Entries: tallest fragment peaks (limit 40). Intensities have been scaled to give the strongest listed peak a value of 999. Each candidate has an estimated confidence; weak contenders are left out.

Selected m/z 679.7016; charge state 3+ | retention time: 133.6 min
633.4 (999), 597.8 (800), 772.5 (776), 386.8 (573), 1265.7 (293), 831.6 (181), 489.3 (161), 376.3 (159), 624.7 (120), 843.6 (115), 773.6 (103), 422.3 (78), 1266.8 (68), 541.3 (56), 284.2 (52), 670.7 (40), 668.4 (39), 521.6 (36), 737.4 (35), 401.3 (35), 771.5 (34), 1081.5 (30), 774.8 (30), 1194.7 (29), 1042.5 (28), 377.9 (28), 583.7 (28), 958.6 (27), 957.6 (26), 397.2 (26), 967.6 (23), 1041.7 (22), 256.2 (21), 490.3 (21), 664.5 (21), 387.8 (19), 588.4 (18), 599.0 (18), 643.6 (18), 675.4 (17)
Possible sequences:
1. [+229.1629]-EAFC[+57.0215]TENLAPWLK[+229.1629]	99%
Modified residues: a TMT 6/10/11-plex tag on the N-terminus, carbamidomethylation on C4 and a TMT 6/10/11-plex tag on K13; Theoretical neutral mass: 2036.0807 Da; Share of listed intensity explained: 89%; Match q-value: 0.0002; Protein: GPI transamidase component PIG-T (PAPYR_3965, A0ABQ8UN67); Order taken from the database: E1-C4, T5-E6
Annotation:
633.4 (999) = b(9)++, 597.8 (800) = b(8)++, 772.5 (776) = y(4), 386.8 (573) = y(4)++, 1265.7 (293) = b(9), 831.6 (181) = b(12)++, 489.3 (161) = y(2), 376.3 (159) = y(1), 624.7 (120) = b(9)-H2O++ or b(9)-NH3++, 843.6 (115) = y(5), 773.6 (103) = y(4) iso1, 422.3 (78) = y(5)++, 1266.8 (68) = b(9) iso1, 541.3 (56) = b(7)++, 284.2 (52) = n/a, 670.7 (40) = n/a, 668.4 (39) = n/a, 521.6 (36) = n/a, 737.4 (35) = b(4), 401.3 (35) = n/a, 771.5 (34) = n/a, 1081.5 (30) = b(7), 774.8 (30) = n/a, 1194.7 (29) = b(8), 1042.5 (28) = n/a, 377.9 (28) = n/a, 583.7 (28) = n/a, 958.6 (27) = n/a, 957.6 (26) = n/a, 397.2 (26) = n/a, 967.6 (23) = b(6), 1041.7 (22) = n/a, 256.2 (21) = n/a, 490.3 (21) = y(2) iso1, 664.5 (21) = n/a, 387.8 (19) = n/a, 588.4 (18) = n/a, 599.0 (18) = n/a, 643.6 (18) = n/a, 675.4 (17) = y(3)

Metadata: The sample was prepared from Paratrimastix pyriformis. The sample: material: cells; tmt channels: differential centrifugation subcellular fractions (LOPIT). Proteolysis was carried out with trypsin. The fragmentation method was CID, and the measurements were made on Orbitrap Fusion. Fragment m/z values are accurate only to about 0.5.